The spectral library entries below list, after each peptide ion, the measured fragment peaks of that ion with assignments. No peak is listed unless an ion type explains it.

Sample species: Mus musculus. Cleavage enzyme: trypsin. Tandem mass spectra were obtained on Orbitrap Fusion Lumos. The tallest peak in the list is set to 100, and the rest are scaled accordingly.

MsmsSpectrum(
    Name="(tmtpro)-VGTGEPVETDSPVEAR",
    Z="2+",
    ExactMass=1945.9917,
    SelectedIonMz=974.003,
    data={158.092: (3, "y1-17"), 169.134: (2, "internal PV-28"), 175.118: (17, "y1"), 197.128: (4, "internal PV"), 246.155: (29, "y2"), 305.214: (15, "whole tag"), 326.170: (7, "internal EPV"), 376.287: (17, "a1"), 404.282: (36, "b1"), 461.304: (8, "b2"), 542.245: (4, "internal PVETD"), 554.296: (5, "y5-17"), 562.352: (9, "b3"), 571.319: (8, "y5"), 619.372: (3, "b4"), 629.275: (4, "internal PVETDS"), 658.351: (100, "y6"), 720.416: (6, "a5"), 748.414: (30, "b5"), 773.373: (5, "y7"), 845.464: (4, "b6"), 874.423: (11, "y8"), 916.542: (5, "a7"), 944.531: (6, "b7"), 965.491: (6, "prec-17(2+)"), 1003.469: (5, "y9"), 1073.578: (7, "b8"), 1182.568: (4, "y11-17"), 1199.586: (39, "y11"), 1289.650: (12, "b10"), 1385.653: (10, "y13"), 1543.720: (27, "y15")}
)
Conf.: 99%